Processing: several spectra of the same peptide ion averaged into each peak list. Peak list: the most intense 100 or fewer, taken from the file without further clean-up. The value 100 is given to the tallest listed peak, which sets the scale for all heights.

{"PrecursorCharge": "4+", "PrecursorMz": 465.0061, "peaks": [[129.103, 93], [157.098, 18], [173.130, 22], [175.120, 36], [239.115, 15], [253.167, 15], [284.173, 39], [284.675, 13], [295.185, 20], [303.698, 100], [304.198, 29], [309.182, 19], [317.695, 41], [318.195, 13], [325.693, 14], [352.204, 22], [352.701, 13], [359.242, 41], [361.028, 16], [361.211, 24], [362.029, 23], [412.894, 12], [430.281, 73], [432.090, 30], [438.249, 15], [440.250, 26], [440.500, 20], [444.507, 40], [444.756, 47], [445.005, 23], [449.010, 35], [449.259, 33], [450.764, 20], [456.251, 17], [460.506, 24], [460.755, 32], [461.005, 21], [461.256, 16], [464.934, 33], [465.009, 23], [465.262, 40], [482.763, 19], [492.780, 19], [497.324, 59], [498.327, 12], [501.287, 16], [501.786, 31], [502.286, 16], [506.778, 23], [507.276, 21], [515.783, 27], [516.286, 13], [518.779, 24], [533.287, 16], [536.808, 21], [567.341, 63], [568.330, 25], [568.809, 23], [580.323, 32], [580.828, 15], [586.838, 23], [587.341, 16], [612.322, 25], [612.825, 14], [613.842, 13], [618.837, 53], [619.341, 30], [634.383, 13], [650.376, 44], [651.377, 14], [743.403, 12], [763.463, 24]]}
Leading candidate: IRLNHSATHLM(ox)HAALR
Confidence in the match: 0.99
Matched intensity: 57%
Cleavages seen: 10 of 15
Species: Escherichia coli
Residues the ladder does not order: I1-N4, L10-M11, A14-L15
Matched peaks: 175.12: y1, 359.24: y3, 430.28: y4, 567.34: y5, 284.17: y5 2+, 482.76: y8 2+, 533.29: y9 2+, 568.81: y10 2+, 612.32: y11 2+, 497.32: b4, 634.38: b5, 317.70: b5 2+, 361.21: b6 2+, 515.78: b9 2+, 650.38: y6-CH4SO, 763.46: y7-CH4SO, 450.76: y8-CH4SO 2+, 501.29: y9-CH4SO 2+, 536.81: y10-CH4SO 2+, 580.32: y11-CH4SO 2+, 253.17: b2-NH3, 309.18: b5-NH3 2+, 352.20: b6-H2O 2+, 352.70: b6-NH3 2+, 438.25: b8-H2O 2+, 506.78: b9-H2O 2+, 449.01: precursor-CH4SO 4+, 460.51: precursor-H2O 4+, 460.76: precursor-NH3 4+, 465.01: precursor 4+, 239.12: TH internal, 284.68: y5 2+ isotope, 318.20: b5 2+ isotope, 449.26: precursor-CH4SO 4+ isotope, 461.01: precursor-NH3 4+ isotope, 461.26: precursor-NH3 4+ 2nd isotope, 465.26: precursor 4+ isotope, 498.33: b4 isotope, 507.28: b9-H2O 2+ isotope, 516.29: b9 2+ isotope, 580.83: y11-CH4SO 2+ isotope, 612.83: y11 2+ isotope, 651.38: y6-CH4SO isotope

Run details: The origin of the sample is Escherichia coli. For these spectra the fragmentation method was HCD.